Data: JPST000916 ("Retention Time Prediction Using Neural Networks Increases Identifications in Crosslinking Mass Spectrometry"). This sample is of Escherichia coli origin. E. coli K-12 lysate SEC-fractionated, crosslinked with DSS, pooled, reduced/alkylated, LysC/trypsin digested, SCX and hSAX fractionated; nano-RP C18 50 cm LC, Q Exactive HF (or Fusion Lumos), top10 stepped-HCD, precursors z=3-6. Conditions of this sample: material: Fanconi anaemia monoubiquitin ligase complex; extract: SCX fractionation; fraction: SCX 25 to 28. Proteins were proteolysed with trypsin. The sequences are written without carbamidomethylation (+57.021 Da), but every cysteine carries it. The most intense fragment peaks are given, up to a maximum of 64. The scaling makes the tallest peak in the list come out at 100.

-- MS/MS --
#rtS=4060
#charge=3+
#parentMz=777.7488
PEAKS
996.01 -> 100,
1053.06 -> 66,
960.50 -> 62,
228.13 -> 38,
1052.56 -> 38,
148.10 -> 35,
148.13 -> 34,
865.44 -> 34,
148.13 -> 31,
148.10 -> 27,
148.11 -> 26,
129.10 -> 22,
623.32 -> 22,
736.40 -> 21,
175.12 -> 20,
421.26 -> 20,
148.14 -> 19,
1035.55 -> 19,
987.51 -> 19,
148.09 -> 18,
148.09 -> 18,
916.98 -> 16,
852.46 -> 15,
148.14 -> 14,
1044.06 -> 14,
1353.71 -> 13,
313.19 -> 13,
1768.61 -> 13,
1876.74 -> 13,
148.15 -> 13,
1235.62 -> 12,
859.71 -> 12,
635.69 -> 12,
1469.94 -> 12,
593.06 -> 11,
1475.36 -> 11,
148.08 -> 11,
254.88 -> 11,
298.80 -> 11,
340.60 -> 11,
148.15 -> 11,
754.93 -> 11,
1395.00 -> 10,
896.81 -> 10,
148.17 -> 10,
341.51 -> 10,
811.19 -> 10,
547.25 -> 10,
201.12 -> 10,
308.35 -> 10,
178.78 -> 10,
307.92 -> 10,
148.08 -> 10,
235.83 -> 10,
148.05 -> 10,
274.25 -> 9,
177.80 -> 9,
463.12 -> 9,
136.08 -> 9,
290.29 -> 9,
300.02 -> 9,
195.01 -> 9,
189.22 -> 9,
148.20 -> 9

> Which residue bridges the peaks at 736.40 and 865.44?
The gap equals 129.04 and corresponds to glutamate (E), which has a residue mass of 129.04.

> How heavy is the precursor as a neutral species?
Mass (neutral) 2330.225 Da, computed as (m/z − 1.00728) × 3.

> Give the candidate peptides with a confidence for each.
* GAVLASEQALREAGIELSDFVR, 0.99

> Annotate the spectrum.
y1 = 175.12, y3 = 421.26, y5 = 623.32, y6 = 736.40, y7 = 865.44, y9 = 1035.55, y11 = 1235.62, y15++ = 852.46, y16++ = 916.98, y17++ = 960.50, y18++ = 996.01, y19++ = 1052.56, b3 = 228.13, b14 = 1353.71, y18-NH3++ = 987.51, int QAL = 313.19, y19++ isotope = 1053.06

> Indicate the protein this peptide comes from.
NH(3)-dependent NAD(+) synthetase (nadE, P18843), residues 113 to 134.

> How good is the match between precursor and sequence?
m/z (calc) = 777.7483; error = +0.7 ppm.

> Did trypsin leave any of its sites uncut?
After R11; 1 in total.

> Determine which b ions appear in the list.
b3 and b14.